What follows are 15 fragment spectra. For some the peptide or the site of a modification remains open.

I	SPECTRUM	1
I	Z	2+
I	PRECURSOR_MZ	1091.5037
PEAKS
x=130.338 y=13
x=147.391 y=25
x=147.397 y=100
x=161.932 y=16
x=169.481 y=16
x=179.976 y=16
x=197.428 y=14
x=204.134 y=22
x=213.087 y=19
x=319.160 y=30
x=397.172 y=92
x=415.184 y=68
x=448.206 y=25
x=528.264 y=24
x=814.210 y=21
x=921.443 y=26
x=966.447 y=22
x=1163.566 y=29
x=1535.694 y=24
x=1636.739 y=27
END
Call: (ac)-STTTITDEQLETMQIEDGK - very likely
Formula: C89H148N22O39S
Calculated mass: 2180.9995 Da
Precursor mass error: -3.0 ppm
Protein: N-alpha-acetyltransferase 38-B, NatC auxiliary subunit (LOC113495627, A0A7E5VPJ2)
Residues: 2-20
Species: Trichoplusia ni
Fragment ions: y(2) (204.134); y(3) (319.160); y(4) (448.206); y(8) (921.443); y(10) (1163.566); y(13) (1535.694); y(14) (1636.739); b(2)-H2O (213.087); b(4)-H2O (415.184); b(5)-H2O (528.264)

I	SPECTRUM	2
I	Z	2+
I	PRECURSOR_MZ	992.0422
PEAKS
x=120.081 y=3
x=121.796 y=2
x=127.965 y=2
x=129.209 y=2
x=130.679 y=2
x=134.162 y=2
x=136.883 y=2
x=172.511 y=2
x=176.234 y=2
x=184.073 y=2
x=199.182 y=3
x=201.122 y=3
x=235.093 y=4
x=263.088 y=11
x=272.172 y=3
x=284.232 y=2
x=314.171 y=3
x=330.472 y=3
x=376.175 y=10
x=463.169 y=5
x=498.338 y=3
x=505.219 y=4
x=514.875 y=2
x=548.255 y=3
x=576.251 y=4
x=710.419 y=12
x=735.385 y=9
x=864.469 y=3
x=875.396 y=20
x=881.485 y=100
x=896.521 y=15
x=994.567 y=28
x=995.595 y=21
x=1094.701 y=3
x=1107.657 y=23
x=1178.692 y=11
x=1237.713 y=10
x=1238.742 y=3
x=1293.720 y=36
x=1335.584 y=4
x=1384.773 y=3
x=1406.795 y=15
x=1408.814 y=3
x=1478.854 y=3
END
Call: LIEENFELVSVPDILPR - very likely
Formula: C91H147N21O28
Calculated mass: 1982.0724 Da
Precursor mass error: -1.3 ppm
Fragment ions: y(2) (272.172); y(4) (498.338); y(6) (710.419); y(8) (896.521); y(9) (995.595); y(11) (1237.713); y(12) (1384.773); a(2) (199.182); immonium F (120.081)

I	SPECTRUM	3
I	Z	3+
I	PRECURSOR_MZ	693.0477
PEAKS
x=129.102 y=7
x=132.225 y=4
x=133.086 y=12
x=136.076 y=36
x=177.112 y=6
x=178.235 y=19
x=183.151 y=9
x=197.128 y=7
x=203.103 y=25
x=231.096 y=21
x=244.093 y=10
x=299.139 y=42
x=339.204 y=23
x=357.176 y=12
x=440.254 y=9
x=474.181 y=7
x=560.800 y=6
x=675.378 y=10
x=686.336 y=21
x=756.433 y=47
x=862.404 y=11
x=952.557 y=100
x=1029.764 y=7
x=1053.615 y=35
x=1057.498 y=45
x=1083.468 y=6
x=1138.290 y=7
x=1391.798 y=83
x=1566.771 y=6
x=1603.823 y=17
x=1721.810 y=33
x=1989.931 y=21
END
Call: TEDQLVPIQTPVPQEVKR - very likely
Formula: C91H153N25O30
Calculated mass: 2076.1215 Da
Precursor mass error: -0.1 ppm
Protein: Uncharacterized protein LOC113498436 isoform X1 (LOC113498436, A0A7E5W1Q2)
Residues: 145-162
Species: Trichoplusia ni
Fragment ions: y(6) (756.433); y(8) (952.557); y(9) (1053.615); y(12) (1391.798); b(2) (231.096); b(4) (474.181); b(6) (686.336); a(2) (203.103); VP internal (197.128); DQ internal (244.093); PIQ internal (339.204); DQL internal (357.176)

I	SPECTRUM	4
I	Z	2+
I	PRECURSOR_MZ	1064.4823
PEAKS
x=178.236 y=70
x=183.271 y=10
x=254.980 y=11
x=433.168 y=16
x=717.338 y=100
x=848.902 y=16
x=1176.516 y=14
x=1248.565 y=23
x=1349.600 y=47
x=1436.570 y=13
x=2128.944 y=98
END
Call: (pyro)-QGYTPLHTAC(cam)LADAPDC(cam)VR - toss-up
Fragment ions: y(6) (717.338); y(10) (1176.516); b(4) (433.168)

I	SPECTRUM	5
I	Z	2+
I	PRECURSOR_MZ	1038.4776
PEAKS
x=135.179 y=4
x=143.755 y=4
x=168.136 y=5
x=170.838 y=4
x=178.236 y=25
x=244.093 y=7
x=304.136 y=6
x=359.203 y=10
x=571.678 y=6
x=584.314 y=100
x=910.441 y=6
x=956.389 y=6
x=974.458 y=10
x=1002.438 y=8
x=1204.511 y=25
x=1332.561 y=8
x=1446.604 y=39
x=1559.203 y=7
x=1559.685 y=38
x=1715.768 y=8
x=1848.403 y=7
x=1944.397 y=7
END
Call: SSSVGVLNQSDSESDPQPSR - very likely
Formula: C82H134N26O37
Calculated mass: 2074.9403 Da
Precursor mass error: +0.2 ppm
Fragment ions: y(3) (359.203); y(5) (584.314); y(9) (1002.438); y(11) (1204.511); y(12) (1332.561); y(13) (1446.604); y(14) (1559.685); y(16) (1715.768); b(3)-H2O (244.093)

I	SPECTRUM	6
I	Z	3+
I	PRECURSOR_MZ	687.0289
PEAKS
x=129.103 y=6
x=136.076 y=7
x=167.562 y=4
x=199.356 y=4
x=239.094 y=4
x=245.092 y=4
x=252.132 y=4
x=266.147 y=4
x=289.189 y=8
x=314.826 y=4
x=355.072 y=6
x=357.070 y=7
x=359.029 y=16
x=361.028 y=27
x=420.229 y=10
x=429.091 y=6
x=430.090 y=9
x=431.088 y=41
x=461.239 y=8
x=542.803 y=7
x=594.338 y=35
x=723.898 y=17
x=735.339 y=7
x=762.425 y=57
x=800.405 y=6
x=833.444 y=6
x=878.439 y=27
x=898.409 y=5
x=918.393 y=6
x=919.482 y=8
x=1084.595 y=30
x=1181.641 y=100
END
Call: STGAAGPAPPAPPGPAPAPPGPAR - toss-up
Fragment ions: y(6) (594.338); y(8) (762.425); y(12) (1084.595); y(12)++ (542.803); y(13) (1181.641); y(16)++ (723.898); b(11) (878.439)

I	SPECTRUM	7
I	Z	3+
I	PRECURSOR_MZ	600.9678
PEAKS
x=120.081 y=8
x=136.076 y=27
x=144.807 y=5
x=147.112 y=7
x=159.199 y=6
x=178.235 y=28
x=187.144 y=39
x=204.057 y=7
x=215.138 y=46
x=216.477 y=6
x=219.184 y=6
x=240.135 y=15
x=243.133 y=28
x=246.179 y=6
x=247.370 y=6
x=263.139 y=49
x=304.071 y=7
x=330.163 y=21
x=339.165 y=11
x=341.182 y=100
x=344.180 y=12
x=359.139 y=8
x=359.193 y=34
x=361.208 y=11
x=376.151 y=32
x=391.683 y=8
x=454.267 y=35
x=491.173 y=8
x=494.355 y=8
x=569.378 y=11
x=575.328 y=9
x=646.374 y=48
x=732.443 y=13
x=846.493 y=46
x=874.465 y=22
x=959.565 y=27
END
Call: TLDPYDYSSIATIDVK - near certain
Formula: C81H125N17O29
Calculated mass: 1799.8829 Da
Precursor mass error: -0.7 ppm
Fragment ions: y(1) (147.112); y(2) (246.179); y(3) (361.208); y(5) (575.328); y(6) (646.374); y(8) (846.493); b(2) (215.138); b(3) (330.163); y(3)-NH3 (344.180); a(2) (187.144); SSIA internal (359.193); DPY internal (376.151); DPYD internal (491.173); immonium Y (136.076)

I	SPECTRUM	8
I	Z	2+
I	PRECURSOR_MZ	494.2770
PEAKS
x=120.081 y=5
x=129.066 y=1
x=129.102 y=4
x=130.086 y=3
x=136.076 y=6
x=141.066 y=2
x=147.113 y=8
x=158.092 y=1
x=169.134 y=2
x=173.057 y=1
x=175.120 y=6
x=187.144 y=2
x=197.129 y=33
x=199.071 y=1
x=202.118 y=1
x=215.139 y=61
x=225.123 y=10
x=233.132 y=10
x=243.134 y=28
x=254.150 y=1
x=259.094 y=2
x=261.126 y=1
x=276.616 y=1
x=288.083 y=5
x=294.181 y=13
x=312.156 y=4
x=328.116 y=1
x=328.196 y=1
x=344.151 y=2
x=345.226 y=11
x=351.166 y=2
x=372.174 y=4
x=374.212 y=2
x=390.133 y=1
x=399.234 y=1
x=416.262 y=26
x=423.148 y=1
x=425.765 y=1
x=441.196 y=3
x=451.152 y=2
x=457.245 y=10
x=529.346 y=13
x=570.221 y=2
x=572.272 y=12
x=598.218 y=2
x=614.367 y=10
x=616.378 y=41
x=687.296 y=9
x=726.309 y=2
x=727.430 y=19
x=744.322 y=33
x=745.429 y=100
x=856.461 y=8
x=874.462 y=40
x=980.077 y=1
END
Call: LEESLAGLR - near certain
Formula: C42H74N12O15
Calculated mass: 986.5397 Da
Precursor mass error: -0.2 ppm
Protein: Thyroid receptor-interacting protein 11-like isoform X1 (LOC113505488, A0A7E5WV30)
Residues: 1288-1296
Species: Trichoplusia ni
Fragment ions: y(1) (175.120); y(3) (345.226); y(4) (416.262); y(5) (529.346); y(6) (616.378); y(7) (745.429); y(8) (874.462); b(2) (243.134); b(3) (372.174); y(1)-NH3 (158.092); y(3)-NH3 (328.196); y(4)-NH3 (399.234); y(8)-H2O (856.461); b(2)-H2O (225.123); b(4)-H2O (441.196); a(2) (215.139); AG internal (129.066); EE internal (259.094)

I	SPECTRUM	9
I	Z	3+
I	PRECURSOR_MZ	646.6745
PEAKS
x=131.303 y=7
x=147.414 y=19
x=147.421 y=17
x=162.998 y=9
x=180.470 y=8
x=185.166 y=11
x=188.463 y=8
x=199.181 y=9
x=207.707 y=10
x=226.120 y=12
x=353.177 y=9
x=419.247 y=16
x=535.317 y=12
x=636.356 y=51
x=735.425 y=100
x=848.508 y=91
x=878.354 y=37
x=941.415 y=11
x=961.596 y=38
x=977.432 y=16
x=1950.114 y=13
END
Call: ELSSM(ox)AQDVIIVTSSLTK - very likely
Formula: C82H144N20O31S
Calculated mass: 1937.0027 Da
Precursor mass error: -0.5 ppm
Protein: Coatomer subunit gamma (LOC113493971, A0A7E5VHV3)
Residues: 91-108
Species: Trichoplusia ni
Fragment ions: y(6) (636.356); y(7) (735.425); y(8) (848.508); y(9) (961.596); b(8) (878.354); b(9) (977.432)

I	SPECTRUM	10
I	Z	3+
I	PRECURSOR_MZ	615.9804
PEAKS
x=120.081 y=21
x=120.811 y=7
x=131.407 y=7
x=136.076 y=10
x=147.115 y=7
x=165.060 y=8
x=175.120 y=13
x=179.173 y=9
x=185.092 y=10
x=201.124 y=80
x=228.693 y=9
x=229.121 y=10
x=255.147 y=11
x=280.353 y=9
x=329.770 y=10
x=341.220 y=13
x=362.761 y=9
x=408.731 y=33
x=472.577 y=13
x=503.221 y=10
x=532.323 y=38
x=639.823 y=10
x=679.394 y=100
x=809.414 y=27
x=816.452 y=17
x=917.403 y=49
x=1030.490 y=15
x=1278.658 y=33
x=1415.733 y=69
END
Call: DLTTHGYEIHFFLPR - near certain
Formula: C87H124N22O23
Calculated mass: 1844.9210 Da
Precursor mass error: -0.9 ppm
Protein: GDP-fucose protein O-fucosyltransferase 2 (LOC113492331, A0A7E5VBC9)
Residues: 316-330
Species: Trichoplusia ni
Fragment ions: y(1) (175.120); y(4) (532.323); y(5) (679.394); y(6) (816.452); y(6)++ (408.731); y(10) (1278.658); y(11) (1415.733); y(13)++ (809.414); b(2) (229.121); b(8) (917.403); b(9) (1030.490); y(2)-NH3 (255.147); a(2) (201.124); immonium F (120.081); immonium Y (136.076)

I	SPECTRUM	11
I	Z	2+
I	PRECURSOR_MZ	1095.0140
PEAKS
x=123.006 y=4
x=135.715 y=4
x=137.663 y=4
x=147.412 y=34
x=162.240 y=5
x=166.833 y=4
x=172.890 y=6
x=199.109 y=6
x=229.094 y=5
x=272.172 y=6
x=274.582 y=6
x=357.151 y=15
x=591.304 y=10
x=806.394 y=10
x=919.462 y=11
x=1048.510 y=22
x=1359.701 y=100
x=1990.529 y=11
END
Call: NNQNEETPTIELNTTDLDK - very likely
Formula: C89H145N25O39
Calculated mass: 2188.0131 Da
Precursor mass error: +0.1 ppm
Protein: RNA exonuclease 5 (LOC113495914, A0A7E5VR12)
Residues: 20-38
Species: Trichoplusia ni
Fragment ions: y(5) (591.304); y(7) (806.394); y(8) (919.462); y(9) (1048.510); y(12) (1359.701); b(2) (229.094); b(3) (357.151); TP internal (199.109)

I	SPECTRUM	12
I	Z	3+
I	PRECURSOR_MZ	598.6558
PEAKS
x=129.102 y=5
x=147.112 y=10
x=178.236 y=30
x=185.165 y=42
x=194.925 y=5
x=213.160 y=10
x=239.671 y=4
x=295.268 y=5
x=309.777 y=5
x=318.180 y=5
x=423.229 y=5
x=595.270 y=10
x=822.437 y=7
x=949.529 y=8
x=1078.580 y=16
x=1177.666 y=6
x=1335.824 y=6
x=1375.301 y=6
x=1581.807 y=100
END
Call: VLSSTEVEKLIGDFEK - very likely
Formula: C80H132N18O28
Calculated mass: 1792.9458 Da
Precursor mass error: -0.2 ppm
Protein: Proteasome subunit alpha type (LOC113504569, A0A7E5WRF6)
Residues: 227-242
Species: Trichoplusia ni
Fragment ions: y(1) (147.112); y(3) (423.229); y(5) (595.270); y(8) (949.529); y(9) (1078.580); y(10) (1177.666); y(14) (1581.807); b(2) (213.160); y(1)-H2O (129.102); a(2) (185.165)

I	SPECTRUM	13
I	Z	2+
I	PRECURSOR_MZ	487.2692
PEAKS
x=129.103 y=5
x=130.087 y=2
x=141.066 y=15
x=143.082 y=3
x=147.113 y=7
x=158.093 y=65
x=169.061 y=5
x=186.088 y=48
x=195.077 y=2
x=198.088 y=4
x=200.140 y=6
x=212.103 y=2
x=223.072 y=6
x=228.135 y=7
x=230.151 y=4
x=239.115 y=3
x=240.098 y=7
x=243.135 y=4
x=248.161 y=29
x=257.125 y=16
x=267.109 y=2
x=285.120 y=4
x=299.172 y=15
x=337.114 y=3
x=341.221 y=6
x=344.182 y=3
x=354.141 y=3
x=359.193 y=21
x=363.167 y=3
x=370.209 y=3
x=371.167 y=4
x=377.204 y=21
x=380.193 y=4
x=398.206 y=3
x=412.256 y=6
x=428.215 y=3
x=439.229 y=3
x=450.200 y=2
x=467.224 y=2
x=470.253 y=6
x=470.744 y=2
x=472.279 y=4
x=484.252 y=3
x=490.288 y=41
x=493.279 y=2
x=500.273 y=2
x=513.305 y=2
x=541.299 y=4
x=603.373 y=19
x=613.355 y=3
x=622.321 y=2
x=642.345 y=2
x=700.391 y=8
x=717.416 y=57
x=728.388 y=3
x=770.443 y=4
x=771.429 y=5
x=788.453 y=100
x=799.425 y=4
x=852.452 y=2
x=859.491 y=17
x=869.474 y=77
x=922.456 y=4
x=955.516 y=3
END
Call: NAANILETK - near certain
Formula: C41H72N12O15
Calculated mass: 972.5240 Da
Precursor mass error: -0.2 ppm
Protein: Nuclear autoantigenic sperm protein (LOC113494711, A0A7E5VL75)
Residues: 274-282
Species: Trichoplusia ni
Fragment ions: y(1) (147.113); y(2) (248.161); y(3) (377.204); y(4) (490.288); y(5) (603.373); y(6) (717.416); y(7) (788.453); y(8) (859.491); b(2) (186.088); b(3) (257.125); b(4) (371.167); b(5) (484.252); y(1)-H2O (129.103); y(1)-NH3 (130.087); y(2)-H2O (230.151); y(3)-H2O (359.193); y(4)-H2O (472.279); y(6)-NH3 (700.391); y(7)-H2O (770.443); y(7)-NH3 (771.429); b(2)-NH3 (169.061); b(3)-H2O (239.115); b(3)-NH3 (240.098); b(4)-NH3 (354.141); b(5)-NH3 (467.224); a(2) (158.093); AA internal (143.082); NI-CO internal (200.140); NI internal (228.135); LE internal (243.135); ANI internal (299.172); NIL internal (341.221); LET internal (344.182); AANI internal (370.209); ANIL internal (412.256)

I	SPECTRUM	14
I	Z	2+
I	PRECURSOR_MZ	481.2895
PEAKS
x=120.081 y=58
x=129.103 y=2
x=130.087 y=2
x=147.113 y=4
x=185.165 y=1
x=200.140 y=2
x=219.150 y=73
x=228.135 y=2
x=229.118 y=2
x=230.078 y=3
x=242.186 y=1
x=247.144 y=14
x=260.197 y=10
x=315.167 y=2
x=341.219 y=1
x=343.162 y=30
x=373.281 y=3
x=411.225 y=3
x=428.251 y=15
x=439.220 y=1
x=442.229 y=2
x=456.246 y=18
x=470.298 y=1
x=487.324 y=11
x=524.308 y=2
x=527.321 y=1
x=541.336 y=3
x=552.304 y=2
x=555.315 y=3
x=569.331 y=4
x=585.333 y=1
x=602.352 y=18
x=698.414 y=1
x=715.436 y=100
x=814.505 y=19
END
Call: FVLDNILK - near certain
Formula: C46H76N10O12
Calculated mass: 960.5644 Da
Precursor mass error: +0.0 ppm
Protein: RNA helicase (LOC113495046, A0A7E5VM76)
Residues: 192-199
Species: Trichoplusia ni
Fragment ions: y(1) (147.113); y(2) (260.197); y(3) (373.281); y(4) (487.324); y(5) (602.352); y(6) (715.436); y(7) (814.505); b(2) (247.144); y(1)-H2O (129.103); y(1)-NH3 (130.087); y(2)-H2O (242.186); y(4)-NH3 (470.298); y(6)-NH3 (698.414); a(2) (219.150); NI-CO internal (200.140); NI internal (228.135); LD internal (229.118); DN internal (230.078); NIL internal (341.219); LDN internal (343.162); VLDN internal (442.229); LDNI internal (456.246); immonium F (120.081)

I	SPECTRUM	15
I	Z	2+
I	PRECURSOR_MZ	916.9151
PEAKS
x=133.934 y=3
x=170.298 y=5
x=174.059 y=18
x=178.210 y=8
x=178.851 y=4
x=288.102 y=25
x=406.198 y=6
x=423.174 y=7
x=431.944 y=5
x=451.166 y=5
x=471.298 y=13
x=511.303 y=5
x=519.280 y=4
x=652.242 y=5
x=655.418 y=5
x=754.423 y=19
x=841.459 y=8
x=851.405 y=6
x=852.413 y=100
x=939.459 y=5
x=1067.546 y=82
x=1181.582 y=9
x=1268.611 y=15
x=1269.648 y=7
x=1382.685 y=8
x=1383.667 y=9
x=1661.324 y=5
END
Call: (ac)-MNYNSNPESPADRPAK - near certain
Formula: C76H117N23O28S
Calculated mass: 1831.8159 Da
Precursor mass error: -0.1 ppm
Protein: Plasmolipin-like (LOC113501480, A0A7E5WCK0)
Residues: 1-16
Species: Trichoplusia ni
Fragment ions: y(4) (471.298); y(7) (754.423); y(8) (841.459); y(10) (1067.546); y(11) (1181.582); y(12) (1268.611); y(13) (1382.685); b(1) (174.059); b(2) (288.102); b(3) (451.166); b(5) (652.242); a(3) (423.174)

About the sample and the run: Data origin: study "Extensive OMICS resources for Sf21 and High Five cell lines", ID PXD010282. The study's record names Spodoptera frugiperda and Trichoplusia ni. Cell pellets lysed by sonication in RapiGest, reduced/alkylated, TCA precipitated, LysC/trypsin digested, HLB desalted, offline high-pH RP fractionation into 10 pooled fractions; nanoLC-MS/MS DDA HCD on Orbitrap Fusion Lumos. Digestion was done with trypsin. Fragments with a clear isotope pattern were recalculated as singly charged ions.